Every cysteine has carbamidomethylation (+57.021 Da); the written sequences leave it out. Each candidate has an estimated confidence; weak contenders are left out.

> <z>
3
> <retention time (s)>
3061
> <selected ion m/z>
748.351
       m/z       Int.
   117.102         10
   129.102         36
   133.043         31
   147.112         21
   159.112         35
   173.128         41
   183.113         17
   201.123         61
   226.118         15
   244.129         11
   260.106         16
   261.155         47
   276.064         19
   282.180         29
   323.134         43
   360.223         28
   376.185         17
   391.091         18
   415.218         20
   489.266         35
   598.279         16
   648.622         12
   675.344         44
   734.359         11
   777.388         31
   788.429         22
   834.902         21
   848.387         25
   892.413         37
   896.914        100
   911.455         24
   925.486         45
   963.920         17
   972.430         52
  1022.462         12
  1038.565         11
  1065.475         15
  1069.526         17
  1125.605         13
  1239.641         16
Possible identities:
- ISVCDDGEQNSIHLWEVNK	0.99
Modifications: only the fixed ones
Matched intensity: 68%
Cleavages seen: 16 of 18
Source protein: Lethal(2) giant larvae protein homolog 1-like isoform X1 (LOC116296285, A0A6P8I5D4)
Specificity: one end was not made by the enzyme
Order taken from the database: G7-Q9
Assigned peaks: y1+ (147.112), y2+ (261.155), y3+ (360.223), y4+ (489.266), y5+ (675.344), y6+ (788.429), y7+ (925.486), y8+ (1038.565), y9+ (1125.605), y10+ (1239.641), y13++ (777.388), y14++ (834.902), y15++ (892.413), y16++ (972.430), y16+++ (648.622), y18++ (1065.475), b2+ (201.123), y1-H2O+ (129.102), y2-NH3+ (244.129), y16-NH3++ (963.920), b2-H2O+ (183.113), b3-H2O+ (282.180), a2+ (173.128), internal VC (260.106), internal CD (276.064), internal CDD (391.091), imm(C(cam)) (133.043)

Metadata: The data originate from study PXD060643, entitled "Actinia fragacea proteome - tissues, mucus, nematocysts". The sample comes from Actinia fragacea. The sample: extract: SDT buffer protein extract, trypsin digest. Digestion protease: trypsin. The spectra were recorded on Q Exactive HF.